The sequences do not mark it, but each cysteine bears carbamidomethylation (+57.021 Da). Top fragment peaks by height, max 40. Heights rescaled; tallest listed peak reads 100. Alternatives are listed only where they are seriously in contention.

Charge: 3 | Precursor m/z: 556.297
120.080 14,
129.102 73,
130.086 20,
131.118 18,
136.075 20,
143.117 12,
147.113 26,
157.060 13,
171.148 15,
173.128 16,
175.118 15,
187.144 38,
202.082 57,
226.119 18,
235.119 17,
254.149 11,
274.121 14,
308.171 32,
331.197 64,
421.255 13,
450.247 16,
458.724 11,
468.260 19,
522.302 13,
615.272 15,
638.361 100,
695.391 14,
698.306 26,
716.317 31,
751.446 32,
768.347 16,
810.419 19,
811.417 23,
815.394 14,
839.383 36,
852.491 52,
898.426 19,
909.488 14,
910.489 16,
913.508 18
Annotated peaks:
mz,ion
129.102,y1-H2O
130.086,y1-NH3
147.113,y1
226.119,b2-H2O
235.119,int HP
308.171,int GIH
331.197,y3
421.255,int IGIH
450.247,y4-H2O
458.724,b9++
468.260,y4
615.272,b6
638.361,y6
698.306,b7-H2O
716.317,b7
751.446,y7
815.394,b8
852.491,y8
898.426,b9-H2O
Peptide call: DKANGETVTIGIHPSK
ID confidence: near certain, 99%
Elemental formula: C71H119N21O25 | Matched intensity: 59% | Backbone bonds with an ion: 8 of 15 | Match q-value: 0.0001 | Protein match: Ribosomal protein RPL26 (TGGT1_248390, A0A125YI79) | Residues: 87-102 | Organism: Toxoplasma gondii | Order taken from the database: D1-E6, G11-I12, P14-S15

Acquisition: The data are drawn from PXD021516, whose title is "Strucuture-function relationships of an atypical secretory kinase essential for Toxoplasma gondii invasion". Derived from Toxoplasma gondii GT1. The digestion used trypsin. Acquisition was done on Q Exactive Plus.